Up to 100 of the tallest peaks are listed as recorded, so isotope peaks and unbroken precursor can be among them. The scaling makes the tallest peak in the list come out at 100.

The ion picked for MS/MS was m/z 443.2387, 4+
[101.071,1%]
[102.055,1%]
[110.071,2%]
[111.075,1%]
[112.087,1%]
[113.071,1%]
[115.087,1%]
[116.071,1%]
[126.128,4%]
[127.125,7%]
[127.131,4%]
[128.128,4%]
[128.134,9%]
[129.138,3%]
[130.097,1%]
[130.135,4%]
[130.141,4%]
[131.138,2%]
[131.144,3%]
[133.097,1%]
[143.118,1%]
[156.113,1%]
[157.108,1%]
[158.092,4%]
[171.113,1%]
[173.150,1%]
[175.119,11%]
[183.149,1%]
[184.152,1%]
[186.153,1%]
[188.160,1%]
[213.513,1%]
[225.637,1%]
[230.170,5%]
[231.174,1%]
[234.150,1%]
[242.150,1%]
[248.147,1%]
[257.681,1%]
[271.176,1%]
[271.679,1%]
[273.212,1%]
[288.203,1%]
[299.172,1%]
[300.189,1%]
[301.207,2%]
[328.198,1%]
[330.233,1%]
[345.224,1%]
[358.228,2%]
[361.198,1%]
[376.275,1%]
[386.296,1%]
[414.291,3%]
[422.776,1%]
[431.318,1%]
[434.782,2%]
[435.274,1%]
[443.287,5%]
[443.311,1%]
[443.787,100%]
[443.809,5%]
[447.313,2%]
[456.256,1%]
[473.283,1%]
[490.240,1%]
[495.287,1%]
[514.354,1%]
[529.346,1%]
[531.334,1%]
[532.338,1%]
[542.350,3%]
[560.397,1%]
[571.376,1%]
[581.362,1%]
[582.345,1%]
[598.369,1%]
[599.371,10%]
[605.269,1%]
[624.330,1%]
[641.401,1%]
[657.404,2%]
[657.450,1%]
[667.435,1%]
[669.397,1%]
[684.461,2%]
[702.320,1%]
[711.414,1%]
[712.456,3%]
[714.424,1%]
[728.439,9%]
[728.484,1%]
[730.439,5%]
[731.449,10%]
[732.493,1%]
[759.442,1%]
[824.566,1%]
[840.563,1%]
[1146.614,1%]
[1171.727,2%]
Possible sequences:
1) [TMT6plex]-QHESK[TMT6plex]PDEWR, probability 99%
Mods: a TMT 6/10/11-plex tag on the N-terminus and a TMT 6/10/11-plex tag on K5 | Molecular formula: C72[13C]8H122N20[15N]2O23 | Monoisotopic mass: 1768.9262 Da | Precursor error: -0.3 ppm | Order taken from the database: S4-K5
Peak labels: Q immonium at 101.07, E immonium at 102.06, H immonium at 110.07, H immonium isotope at 111.08, R-NH3 immonium at 112.09, reporter ion at 126.13, reporter ion at 127.13, reporter ion at 127.13, reporter ion at 128.13, reporter ion at 128.13, reporter ion at 129.14, reporter ion at 130.14, reporter ion at 130.14, reporter ion at 131.14, reporter ion at 131.14, y(1)-H2O at 157.11, y(1)-NH3 at 158.09, y(1) at 175.12, cleaved tag at 230.17, cleaved tag isotope at 231.17, b(2) 2+ at 248.15, a(1) at 330.23, b(1) at 358.23, y(2) at 361.20, y(3) at 490.24, b(2) at 495.29, y(4) at 605.27, b(3) at 624.33, y(5) at 702.32, y(7) at 1146.61

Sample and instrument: Sample origin: Homo sapiens. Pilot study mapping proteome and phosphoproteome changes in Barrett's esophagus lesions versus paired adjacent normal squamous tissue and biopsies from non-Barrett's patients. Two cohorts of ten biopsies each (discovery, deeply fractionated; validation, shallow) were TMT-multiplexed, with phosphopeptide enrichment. Conditions of this sample: material: esophageal biopsy; multiplexed: Barrett's esophagus, paired adjacent normal and non-Barrett's control biopsies. Digestion of the proteins employed trypsin. MS/MS acquired on Q Exactive HF-X. Where isotope peaks gave a fragment's charge, it was converted to its singly charged m/z.